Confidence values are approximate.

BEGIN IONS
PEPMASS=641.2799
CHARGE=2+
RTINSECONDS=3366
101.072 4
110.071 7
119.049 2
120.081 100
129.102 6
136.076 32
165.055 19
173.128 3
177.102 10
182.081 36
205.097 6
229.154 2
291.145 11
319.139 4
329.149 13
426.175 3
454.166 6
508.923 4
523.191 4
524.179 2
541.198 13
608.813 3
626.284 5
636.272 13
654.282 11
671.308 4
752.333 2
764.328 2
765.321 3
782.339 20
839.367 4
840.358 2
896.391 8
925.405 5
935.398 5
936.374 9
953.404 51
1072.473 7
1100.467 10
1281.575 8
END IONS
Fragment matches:
- y1+ +Y, 182.081
- y2+ +F, 329.149
- b4+, 454.166
- b5+ +S, 541.198
- b6+ +L, 654.282
- b7+ +Q, 782.339
- b8+ +G, 839.367
- b9+ +G, 896.391
- b10+ +G, 953.404
- b11+ +F, 1100.467
- b5-H2O+, 523.191
- b6-H2O+, 636.272
- b7-H2O+, 764.328
- b7-NH3+, 765.321
- b10-H2O+, 935.398
- b10-NH3+, 936.374
- a4+, 426.175
- a6+, 626.284
- a10+, 925.405
- a11+, 1072.473
- int. GF-CO, 177.102
- int. GF, 205.097
- int. GGGF, 319.139
- Q immonium, 101.072
- H immonium, 110.071
- F immonium, 120.081
- Y immonium, 136.076
First choice: NSDHSLQGGGFY
Confidence: 99%
Elemental formula: C55H76N16O20 | Calculated monoisotopic mass: 1280.5422 Da | Precursor mass error: +2.4 ppm | Share of listed intensity explained: 85% | Bonds covered: 8 of 11 | Protein match: Cubilin (CUBN, O60494) | Location: 2784-2795 | Order not fixed by the main ion series: N1-H4

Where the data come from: Organism of origin: Homo sapiens. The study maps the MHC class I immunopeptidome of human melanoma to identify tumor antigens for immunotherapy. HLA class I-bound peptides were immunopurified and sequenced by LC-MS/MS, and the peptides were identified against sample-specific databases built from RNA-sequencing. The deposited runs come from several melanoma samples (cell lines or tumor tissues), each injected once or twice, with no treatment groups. The sample: extract: MHC class I immunoprecipitated peptides. Digestion: none; peptides measured without protease treatment. The measurements were made on orbitrap.